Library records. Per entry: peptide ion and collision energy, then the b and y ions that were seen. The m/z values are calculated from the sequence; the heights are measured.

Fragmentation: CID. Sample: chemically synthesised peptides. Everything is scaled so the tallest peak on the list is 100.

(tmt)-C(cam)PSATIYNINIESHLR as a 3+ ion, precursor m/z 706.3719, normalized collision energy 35
288.203	8	y2
377.714	18	y6++
390.201	10	b1
425.262	10	y3
434.735	10	y7++
487.254	8	b2
491.277	13	y8++
512.294	36	y4
548.299	15	y9++
574.286	13	b3
629.831	31	y10++
641.337	67	y5
645.323	26	b4
686.373	56	y11++
736.896	10	y12++
746.370	72	b5
754.421	38	y6
772.415	5	y13++
815.931	8	y14++
859.455	90	b6
864.457	10	y15++
868.464	100	y7
915.456	10	b14++
971.998	23	b15++
981.548	51	y8
1022.518	23	b7
1095.591	26	y9
1136.561	21	b8
1249.645	8	b9
1258.654	18	y10

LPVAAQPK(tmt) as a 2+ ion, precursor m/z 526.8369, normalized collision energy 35
211.144	3	b2
310.213	6	b3
376.276	24	y1
381.250	8	b4
421.768	5	y6++
452.287	13	b5
470.295	17	y7++
473.328	100	y2
580.345	46	b6
601.387	19	y3
672.424	17	y4
677.398	1	b7
743.461	15	y5
842.530	5	y6

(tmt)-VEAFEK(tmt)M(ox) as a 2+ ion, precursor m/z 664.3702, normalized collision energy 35
329.239	34	b1
458.281	56	b2
500.255	3	y6++
523.311	37	y2
529.318	31	b3
581.847	100	b6++
652.354	21	y3
676.387	14	b4
799.422	20	y4
805.429	52	b5
870.459	28	y5
999.502	31	y6
1162.687	2	b6

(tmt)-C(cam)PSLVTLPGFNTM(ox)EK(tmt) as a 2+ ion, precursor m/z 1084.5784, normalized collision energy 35
376.276	11	y1
390.201	21	b1
487.254	2	b2
505.318	4	y2
574.286	11	b3
584.797	1	y8++
641.339	1	y9++
652.354	1	y3
687.370	31	b4
753.401	3	y4
786.438	48	b5
867.444	4	y5
887.486	47	b6
889.982	2	y14++
1000.570	79	b7
1014.513	3	y6
1071.534	2	y7
1097.623	1	b8
1154.644	2	b9
1168.587	100	y8
1281.671	12	y9
1301.713	6	b10
1382.719	24	y10
1415.755	3	b11
1481.787	9	y11
1516.803	1	b12
1594.871	2	y12
1778.956	15	y14
1792.881	4	b14

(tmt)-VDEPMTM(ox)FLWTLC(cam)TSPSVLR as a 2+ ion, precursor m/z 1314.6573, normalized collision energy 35
444.266	100	b2
571.356	27	y5
573.308	79	b3
658.388	13	y6
670.361	5	b4
716.884	3	y12++
759.436	10	y7
801.401	22	b5
902.449	30	b6
914.460	3	y15++
919.467	61	y8
1028.507	5	y17++
1032.551	39	y9
1049.484	18	b7
1133.598	96	y10
1150.542	4	y19++
1196.553	29	b8
1319.678	32	y11
1432.762	39	y12
1495.716	19	b10
1579.830	42	y13
1596.764	9	b11
1709.848	6	b12
1726.865	4	y14
1827.913	6	y15
1869.879	4	b13
1970.926	3	b14

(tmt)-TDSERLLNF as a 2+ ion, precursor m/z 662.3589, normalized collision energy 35
280.129	4	y2
331.218	11	b1
396.224	4	y6++
409.714	33	b5++
446.245	100	b2
466.256	15	b6++
497.254	7	y8++
506.297	2	y4
522.798	35	b7++
533.277	15	b3
579.819	76	b8++
791.441	4	y6
818.421	4	b5
878.473	96	y7
993.500	15	y8
1044.589	4	b7